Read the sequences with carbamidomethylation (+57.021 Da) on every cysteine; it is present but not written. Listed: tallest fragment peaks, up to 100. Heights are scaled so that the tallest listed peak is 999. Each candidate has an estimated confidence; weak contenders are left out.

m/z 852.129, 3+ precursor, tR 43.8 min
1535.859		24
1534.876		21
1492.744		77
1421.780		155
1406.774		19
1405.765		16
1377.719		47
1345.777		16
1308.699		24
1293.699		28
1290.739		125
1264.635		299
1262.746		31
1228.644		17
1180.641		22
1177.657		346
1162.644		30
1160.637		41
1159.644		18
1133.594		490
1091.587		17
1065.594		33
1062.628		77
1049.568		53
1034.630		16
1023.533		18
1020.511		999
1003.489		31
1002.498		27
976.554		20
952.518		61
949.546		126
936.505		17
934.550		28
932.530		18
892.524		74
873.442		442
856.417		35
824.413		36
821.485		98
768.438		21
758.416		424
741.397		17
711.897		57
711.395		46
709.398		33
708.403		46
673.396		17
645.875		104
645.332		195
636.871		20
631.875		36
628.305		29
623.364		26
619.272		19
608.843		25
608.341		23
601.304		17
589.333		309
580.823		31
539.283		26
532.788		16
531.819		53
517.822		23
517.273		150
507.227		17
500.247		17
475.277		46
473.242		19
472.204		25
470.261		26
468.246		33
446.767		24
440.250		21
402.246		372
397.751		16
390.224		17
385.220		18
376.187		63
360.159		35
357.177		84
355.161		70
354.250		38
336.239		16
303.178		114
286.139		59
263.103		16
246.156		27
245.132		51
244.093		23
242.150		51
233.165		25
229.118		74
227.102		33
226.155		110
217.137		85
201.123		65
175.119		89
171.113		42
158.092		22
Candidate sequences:
1. KPKPEQLAGIDIMIFDLQDVGAR | confident
Molecular formula: C114H188N30O34S
Monoisotopic mass: 2553.3625 Da
Explained intensity: 89%
Bond coverage: 19 of 22
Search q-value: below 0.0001
From protein: Uncharacterized conserved protein UCP016719 (Fjoh_4816, A5FAF7)
Position in protein: 128-150
Residues whose order the peaks leave open: K1-P2, P4-Q6
Peak labels: y1 = 175.119 | y2 = 246.156 | y3 = 303.178 | y4 = 402.246 | y5 = 517.273 | y6 = 645.332 | y7 = 758.416 | y8 = 873.442 | y9 = 1020.511 | y10 = 1133.594 | y11 = 1264.635 | y12 = 1377.719 | y13 = 1492.744 | b2 = 226.155 | b3 = 354.250 | b6 = 708.403 | b7 = 821.485 | b8 = 892.524 | b8^2+ = 446.767 | b9 = 949.546 | b9^2+ = 475.277 | b10 = 1062.628 | b10^2+ = 531.819 | b11 = 1177.657 | b11^2+ = 589.333 | b12 = 1290.739 | b12^2+ = 645.875 | b13 = 1421.780 | b13^2+ = 711.395 | b14 = 1534.876 | y1-NH3 = 158.092 | y4-NH3 = 385.220 | y5-NH3 = 500.247 | y6-NH3 = 628.305 | y8-NH3 = 856.417 | y9-H2O = 1002.498 | y9-NH3 = 1003.489 | b3-H2O = 336.239 | b11-H2O = 1159.644 | b11-NH3 = 1160.637 | b11-NH3^2+ = 580.823 | b12-H2O^2+ = 636.871 | a10 = 1034.630 | a12 = 1262.746 | int. GI = 171.113 | int. ID-CO = 201.123 | int. IM-CO = 217.137 | int. PE = 227.102 | int. ID = 229.118 | int. QL = 242.150 | int. QD = 244.093 | int. IM = 245.132 | int. FD = 263.103 | int. GID = 286.139 | int. PEQ = 355.161 | int. DLQ = 357.177 | int. DIM = 360.159 | int. IFD = 376.187 | int. PEQL = 468.246 | int. DLQD = 472.204 | int. IDIM = 473.242 | int. MIFD = 507.227 | int. PEQLA = 539.283 | b13^2+ iso1 = 711.897

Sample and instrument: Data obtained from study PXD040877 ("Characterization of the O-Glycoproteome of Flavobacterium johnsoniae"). The biological source of the sample is Flavobacterium johnsoniae UW101. Recorded for this sample: strain: UW101; extract: SDS-PAGE gel bands, trypsin digest. The proteins were cleaved with trypsin. Measurements were performed with Orbitrap Fusion Lumos as the instrument.